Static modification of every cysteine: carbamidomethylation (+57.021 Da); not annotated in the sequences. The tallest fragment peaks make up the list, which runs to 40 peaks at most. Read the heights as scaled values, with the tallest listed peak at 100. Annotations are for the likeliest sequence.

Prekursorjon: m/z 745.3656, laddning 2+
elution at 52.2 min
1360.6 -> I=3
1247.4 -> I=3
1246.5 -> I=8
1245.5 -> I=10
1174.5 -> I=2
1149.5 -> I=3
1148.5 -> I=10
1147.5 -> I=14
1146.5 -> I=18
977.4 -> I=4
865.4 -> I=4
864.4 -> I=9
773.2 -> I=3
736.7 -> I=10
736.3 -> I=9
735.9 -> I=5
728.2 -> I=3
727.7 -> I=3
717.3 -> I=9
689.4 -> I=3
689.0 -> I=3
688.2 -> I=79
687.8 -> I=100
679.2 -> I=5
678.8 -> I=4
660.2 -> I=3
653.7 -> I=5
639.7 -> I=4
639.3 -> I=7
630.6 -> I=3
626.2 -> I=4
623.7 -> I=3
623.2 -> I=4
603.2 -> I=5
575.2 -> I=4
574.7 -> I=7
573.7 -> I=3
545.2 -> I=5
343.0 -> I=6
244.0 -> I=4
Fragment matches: y4 (545.2) | y10++ (574.7) | b6 (626.2) | y11++ (639.3) | y5 (660.2) | y12-H2O++ (678.8) | y12++ (687.8) | y6 (717.3) | precursor-H2O++ (736.3) | b7 (773.2) | y7 (864.4) | y7 isotope (865.4) | y8 (977.4) | y10 (1148.5) | y10 isotope (1149.5)
Leading candidate: DPEGNLFGDELKR 0.99
Modifications: none
Monoisotopic mass: 1488.7209 Da
Matched intensity: 47%
Backbone bonds with an ion: 8 of 12

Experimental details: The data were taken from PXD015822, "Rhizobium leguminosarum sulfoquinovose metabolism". Sample organism: Rhizobium cf. leguminosarum. Conditions of this sample: material: whole cell lysate; treatment: sulfoquinovose. Protease for the digest: trypsin. MS/MS on LTQ Orbitrap Elite, fragmentation by CID. Low-resolution MS/MS; allow 0.5 m/z on fragment masses.